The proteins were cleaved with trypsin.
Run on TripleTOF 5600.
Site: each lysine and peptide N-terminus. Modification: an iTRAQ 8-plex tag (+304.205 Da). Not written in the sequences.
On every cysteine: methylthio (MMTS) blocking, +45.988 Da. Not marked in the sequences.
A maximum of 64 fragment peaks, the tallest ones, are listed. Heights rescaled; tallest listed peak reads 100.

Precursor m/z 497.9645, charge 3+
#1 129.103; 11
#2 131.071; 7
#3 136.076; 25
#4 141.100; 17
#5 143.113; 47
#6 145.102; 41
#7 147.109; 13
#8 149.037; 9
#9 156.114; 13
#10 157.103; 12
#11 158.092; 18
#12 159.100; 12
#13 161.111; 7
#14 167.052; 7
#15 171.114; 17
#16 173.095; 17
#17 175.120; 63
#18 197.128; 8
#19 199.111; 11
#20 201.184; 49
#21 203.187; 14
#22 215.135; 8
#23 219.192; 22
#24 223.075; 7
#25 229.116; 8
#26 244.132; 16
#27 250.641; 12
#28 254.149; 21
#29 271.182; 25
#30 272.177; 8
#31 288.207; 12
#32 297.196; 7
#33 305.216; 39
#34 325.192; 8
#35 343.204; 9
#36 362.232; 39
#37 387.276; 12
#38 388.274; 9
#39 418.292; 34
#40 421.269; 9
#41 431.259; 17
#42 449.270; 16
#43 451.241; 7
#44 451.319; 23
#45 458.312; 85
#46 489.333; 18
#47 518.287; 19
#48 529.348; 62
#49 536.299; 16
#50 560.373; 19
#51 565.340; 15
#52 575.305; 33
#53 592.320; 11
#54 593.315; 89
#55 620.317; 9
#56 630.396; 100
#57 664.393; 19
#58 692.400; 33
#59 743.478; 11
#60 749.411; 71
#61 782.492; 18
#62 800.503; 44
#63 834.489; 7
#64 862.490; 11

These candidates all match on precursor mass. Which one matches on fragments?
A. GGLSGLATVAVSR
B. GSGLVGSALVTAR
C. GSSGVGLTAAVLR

The answer is C. Counting the matched b and y ions gives 2 for A, 5 for B and 15 for C.

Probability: 99%
Fragment matches:
158.092  y(1)-NH3
171.114  internal GL
173.095  internal TA
175.120  y(1)
244.132  internal SGV
288.207  y(2)
305.216  whole tag
362.232  b(1)
387.276  y(3)
421.269  a(2)
431.259  b(2)-H2O
449.270  b(2)
458.312  y(4)
518.287  b(3)-H2O
529.348  y(5)
536.299  b(3)
575.305  b(4)-H2O
593.315  b(4)
630.396  y(6)
664.393  a(5)
692.400  b(5)
743.478  y(7)
749.411  b(6)
782.492  y(8)-H2O
800.503  y(8)
862.490  b(7)